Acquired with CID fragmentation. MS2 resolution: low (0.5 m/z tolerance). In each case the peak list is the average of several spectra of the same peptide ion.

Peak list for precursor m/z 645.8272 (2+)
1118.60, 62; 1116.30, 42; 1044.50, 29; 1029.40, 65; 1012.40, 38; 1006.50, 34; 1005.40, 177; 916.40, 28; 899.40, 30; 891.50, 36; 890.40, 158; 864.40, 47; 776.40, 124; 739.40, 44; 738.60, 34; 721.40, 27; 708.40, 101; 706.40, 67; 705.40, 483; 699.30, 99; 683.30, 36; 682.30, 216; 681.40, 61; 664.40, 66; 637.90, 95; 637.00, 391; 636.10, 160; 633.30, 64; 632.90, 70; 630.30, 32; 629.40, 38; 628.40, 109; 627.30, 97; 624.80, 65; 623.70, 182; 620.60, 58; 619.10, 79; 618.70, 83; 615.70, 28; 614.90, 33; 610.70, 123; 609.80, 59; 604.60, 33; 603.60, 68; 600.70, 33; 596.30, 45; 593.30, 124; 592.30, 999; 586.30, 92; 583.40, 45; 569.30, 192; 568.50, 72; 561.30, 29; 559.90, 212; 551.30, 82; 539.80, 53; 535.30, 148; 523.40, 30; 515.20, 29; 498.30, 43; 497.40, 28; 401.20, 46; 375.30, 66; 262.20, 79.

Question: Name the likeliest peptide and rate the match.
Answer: TALDNAIGC[+57.0215]ISR
Assignment confidence: confident
Other contenders: none

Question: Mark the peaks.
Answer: y(2) 262.20, y(3) 375.30, b(4) 401.20, b(5)-NH3 498.30, b(5) 515.20, y(4) 535.30, y(10)²⁺ 559.90, b(6)-NH3 569.30, b(6) 586.30, y(5) 592.30, y(5)+i 593.30, p-H2O²⁺ 637.00, b(7)-H2O 681.40, b(7)-NH3 682.30, b(7)-NH3+i 683.30, b(7) 699.30, y(6) 705.40, y(6)+i 706.40, b(8)-NH3 739.40, y(7) 776.40, y(8) 890.40, y(8)+i 891.50, b(9)-NH3 899.40, b(9) 916.40, y(9) 1005.40, y(9)+i 1006.50, b(10)-NH3 1012.40, y(10) 1118.60

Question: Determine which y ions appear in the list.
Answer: y2, y3, y4, y5, y6, y7, y8, y9 and y10.